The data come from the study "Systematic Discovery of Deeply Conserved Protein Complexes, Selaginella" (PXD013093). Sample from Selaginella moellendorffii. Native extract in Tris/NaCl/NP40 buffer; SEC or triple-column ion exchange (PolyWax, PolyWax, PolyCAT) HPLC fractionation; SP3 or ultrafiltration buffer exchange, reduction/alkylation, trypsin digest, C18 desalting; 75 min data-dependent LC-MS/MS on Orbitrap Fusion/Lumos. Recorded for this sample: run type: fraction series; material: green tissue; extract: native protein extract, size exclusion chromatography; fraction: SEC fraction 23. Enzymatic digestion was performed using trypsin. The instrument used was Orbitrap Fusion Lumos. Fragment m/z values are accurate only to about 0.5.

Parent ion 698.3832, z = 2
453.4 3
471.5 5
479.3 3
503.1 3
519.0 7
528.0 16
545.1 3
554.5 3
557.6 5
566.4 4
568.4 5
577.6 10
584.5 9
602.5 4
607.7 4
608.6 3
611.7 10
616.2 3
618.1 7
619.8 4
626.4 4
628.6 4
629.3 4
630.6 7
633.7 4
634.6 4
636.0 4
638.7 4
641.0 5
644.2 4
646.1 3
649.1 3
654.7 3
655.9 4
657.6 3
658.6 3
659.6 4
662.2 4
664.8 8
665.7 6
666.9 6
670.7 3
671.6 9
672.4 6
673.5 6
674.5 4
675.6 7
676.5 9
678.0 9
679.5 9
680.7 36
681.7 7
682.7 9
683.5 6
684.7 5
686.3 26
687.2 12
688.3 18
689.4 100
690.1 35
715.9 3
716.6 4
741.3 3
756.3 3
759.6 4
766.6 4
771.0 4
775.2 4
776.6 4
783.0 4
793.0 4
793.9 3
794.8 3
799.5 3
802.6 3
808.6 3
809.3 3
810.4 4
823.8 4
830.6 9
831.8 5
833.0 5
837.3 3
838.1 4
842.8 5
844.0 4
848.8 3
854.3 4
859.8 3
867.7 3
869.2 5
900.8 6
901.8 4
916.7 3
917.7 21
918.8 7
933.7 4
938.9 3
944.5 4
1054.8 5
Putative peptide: EIVHSAESILAAR [98%]
Chemical formula: C60H102N18O20; Monoisotopic mass: 1394.7518 Da; Precursor mass error: +0.0 ppm; Bond coverage: 7 of 12; Measured neutral mass: 1394.752 Da
Ion assignments: {"479.3": "b4", "528.0": "y10++", "566.4": "b5", "577.6": "y11++", "611.7": "b12++", "630.6": "y6", "689.4": "p-H2O++", "759.6": "y7", "766.6": "b7", "830.6": "y8", "831.8": "y8 iso1", "917.7": "y9", "918.8": "y9 iso1"}